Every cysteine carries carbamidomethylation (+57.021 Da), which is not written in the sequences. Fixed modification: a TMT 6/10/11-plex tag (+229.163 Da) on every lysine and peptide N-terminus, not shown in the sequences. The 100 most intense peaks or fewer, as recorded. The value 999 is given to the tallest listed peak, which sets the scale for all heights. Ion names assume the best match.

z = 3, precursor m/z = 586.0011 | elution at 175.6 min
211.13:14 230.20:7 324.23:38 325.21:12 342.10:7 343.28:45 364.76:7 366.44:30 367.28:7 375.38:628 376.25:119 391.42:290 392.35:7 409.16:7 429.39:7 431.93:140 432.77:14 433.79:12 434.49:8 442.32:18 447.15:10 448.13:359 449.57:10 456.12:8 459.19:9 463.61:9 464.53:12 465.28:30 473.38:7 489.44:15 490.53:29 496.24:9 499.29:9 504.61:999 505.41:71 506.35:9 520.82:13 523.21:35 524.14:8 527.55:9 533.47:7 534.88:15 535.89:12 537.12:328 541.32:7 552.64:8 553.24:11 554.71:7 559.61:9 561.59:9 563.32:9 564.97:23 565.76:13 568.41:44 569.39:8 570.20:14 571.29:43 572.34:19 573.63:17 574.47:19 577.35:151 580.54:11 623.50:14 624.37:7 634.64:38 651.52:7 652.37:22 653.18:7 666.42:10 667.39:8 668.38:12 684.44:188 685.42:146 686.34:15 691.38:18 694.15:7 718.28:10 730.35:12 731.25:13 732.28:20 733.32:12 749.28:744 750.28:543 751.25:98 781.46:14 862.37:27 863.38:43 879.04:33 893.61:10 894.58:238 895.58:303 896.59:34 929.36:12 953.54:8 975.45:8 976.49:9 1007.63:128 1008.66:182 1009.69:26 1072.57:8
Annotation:
523.21 y4+
652.37 y5+ +E
749.28 y6+ +P
375.38 y6++
862.37 y7+ +L
431.93 y7++
537.12 y9++ +PL
571.29 b3+ +VLE
684.44 b4+ +I
391.42 b5++ +P
894.58 b6+ +L
448.13 b6++
1007.63 b7+ +L
504.61 b7++
524.14 y4+ iso1
572.34 b3+ iso1
653.18 y5+ iso1
Best match: VLEIPLLPENSM[+15.9949]R [99%]
PTMs: oxidation on M12; Monoisotopic mass: 1754.9803 Da; Precursor mass error: +0.6 ppm; Intensity explained: 61%; Bond coverage: 7 of 12; From protein: Nuclear factor of activated T-cells, cytoplasmic 1 (NFATC1, O95644); Position in protein: 516-528; Organism: Homo sapiens; Stretches of unproven order: V1-E3, N10-R13

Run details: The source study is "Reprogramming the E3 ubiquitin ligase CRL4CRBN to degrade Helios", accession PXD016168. The sample was obtained from Homo sapiens. Experimental condition: run type: fraction series; strain: Jurkat; material: cells; health: T-cell acute lymphoblastic leukemia cell line; time: 4 hours; tmt channels: vehicle (DMSO) x3, ALV1 1 µM, ALV2 1 µM; fraction: 2. Digest: trypsin. Setup: Orbitrap Fusion Lumos, CID. MS2 resolution: low (0.5 m/z tolerance).